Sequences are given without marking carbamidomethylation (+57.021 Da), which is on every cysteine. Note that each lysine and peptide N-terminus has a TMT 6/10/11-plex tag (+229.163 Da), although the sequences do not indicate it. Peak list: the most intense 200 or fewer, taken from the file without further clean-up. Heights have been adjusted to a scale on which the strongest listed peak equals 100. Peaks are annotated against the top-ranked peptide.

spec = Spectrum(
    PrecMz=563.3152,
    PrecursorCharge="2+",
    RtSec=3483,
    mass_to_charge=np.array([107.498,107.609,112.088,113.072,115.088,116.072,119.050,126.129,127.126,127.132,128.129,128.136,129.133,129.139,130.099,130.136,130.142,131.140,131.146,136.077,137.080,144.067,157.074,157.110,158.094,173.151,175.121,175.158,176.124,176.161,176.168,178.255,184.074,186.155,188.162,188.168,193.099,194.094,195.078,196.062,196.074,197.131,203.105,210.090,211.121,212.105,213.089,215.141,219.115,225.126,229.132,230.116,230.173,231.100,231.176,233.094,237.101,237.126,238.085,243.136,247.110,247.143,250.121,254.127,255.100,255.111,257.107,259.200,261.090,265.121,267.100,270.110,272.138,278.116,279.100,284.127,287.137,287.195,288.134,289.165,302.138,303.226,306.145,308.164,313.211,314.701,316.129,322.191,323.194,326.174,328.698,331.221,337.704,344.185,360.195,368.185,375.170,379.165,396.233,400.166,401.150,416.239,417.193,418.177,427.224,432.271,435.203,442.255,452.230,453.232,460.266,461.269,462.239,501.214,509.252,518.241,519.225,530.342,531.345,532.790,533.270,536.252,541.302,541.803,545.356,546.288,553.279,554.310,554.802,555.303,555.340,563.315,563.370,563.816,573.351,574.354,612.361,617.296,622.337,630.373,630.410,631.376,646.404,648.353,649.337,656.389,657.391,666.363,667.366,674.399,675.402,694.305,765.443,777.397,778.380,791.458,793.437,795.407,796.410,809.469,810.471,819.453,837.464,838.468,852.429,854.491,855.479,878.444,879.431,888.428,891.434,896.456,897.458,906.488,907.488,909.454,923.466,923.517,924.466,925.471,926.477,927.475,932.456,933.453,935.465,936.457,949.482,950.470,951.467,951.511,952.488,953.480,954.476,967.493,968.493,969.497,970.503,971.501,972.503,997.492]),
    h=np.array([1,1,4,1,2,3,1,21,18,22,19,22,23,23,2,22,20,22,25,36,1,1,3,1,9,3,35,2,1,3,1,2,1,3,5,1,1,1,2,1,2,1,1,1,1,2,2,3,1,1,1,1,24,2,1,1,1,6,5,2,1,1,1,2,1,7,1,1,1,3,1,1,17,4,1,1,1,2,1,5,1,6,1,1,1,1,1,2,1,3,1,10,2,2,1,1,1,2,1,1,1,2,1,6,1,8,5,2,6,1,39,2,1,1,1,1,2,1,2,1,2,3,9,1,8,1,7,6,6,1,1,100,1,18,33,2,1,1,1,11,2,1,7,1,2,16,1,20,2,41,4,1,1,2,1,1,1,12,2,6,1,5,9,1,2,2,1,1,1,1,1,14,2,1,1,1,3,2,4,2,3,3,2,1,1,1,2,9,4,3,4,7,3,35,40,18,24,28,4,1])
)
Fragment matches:
112.088,imm R-NH3
126.129,reporter ion
127.126,reporter ion
127.132,reporter ion
128.129,reporter ion
128.136,reporter ion
129.133,reporter ion
129.139,reporter ion
130.136,reporter ion
130.142,reporter ion
131.140,reporter ion
131.146,reporter ion
136.077,imm Y
137.080,imm Y isotope
157.110,y1-H2O
158.094,y1-NH3
175.121,y1
176.124,y1 isotope
197.131,internal LT-H2O
215.141,internal LT
225.126,internal EL-H2O
230.173,cleaved tag
231.176,cleaved tag isotope
237.126,internal TY-CO
243.136,internal EL
247.110,internal TY-H2O
250.121,internal YN-CO
265.121,internal TY
272.138,y2-NH3
278.116,internal YN
289.165,y2
303.226,a1
326.174,internal ELT-H2O
331.221,b1
344.185,internal ELT
379.165,internal TYN
432.271,a2
435.203,y3-NH3
442.255,b2-H2O
452.230,y3
453.232,y3 isotope
460.266,b2
461.269,b2 isotope
536.252,y4-NH3
545.356,a3
553.279,y4
554.310,prec-H2O++
554.802,prec-NH3++
555.303,prec-NH3++ isotope
555.340,b3-H2O
563.315,prec++
563.816,prec++ isotope
573.351,b3
574.354,b3 isotope
646.404,a4
648.353,y5-H2O
649.337,y5-NH3
656.389,b4-H2O
657.391,b4-H2O isotope
666.363,y5
667.366,y5 isotope
674.399,b4
675.402,b4 isotope
777.397,y6-H2O
778.380,y6-NH3
795.407,y6
796.410,y6 isotope
809.469,a5
810.471,a5 isotope
819.453,b5-H2O
837.464,b5
838.468,b5 isotope
923.517,a6
951.511,b6
Proposed peptides: {"TELTYNR": "confident"}
Formula: C46[13C]4H81N12[15N]O16
Calculated mass: 1124.6029 Da
Explained intensity: 68%
Bond coverage: 6 of 6
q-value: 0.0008
Protein: Peptidase M16 domain protein (Dhaf_3667, B8FQZ7)
Location: 360-366
Organism: Desulfitobacterium hafniense
Neutral mass: 1124.616 Da

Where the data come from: The sample comes from Desulfitobacterium hafniense DCB-2. The sample: strain: DCB-2; material: cells; extract: OFF-Gel peptide fraction; fraction: 06. For digestion, trypsin was used. MS2 spectra: HCD, acquired on Orbitrap Fusion Lumos.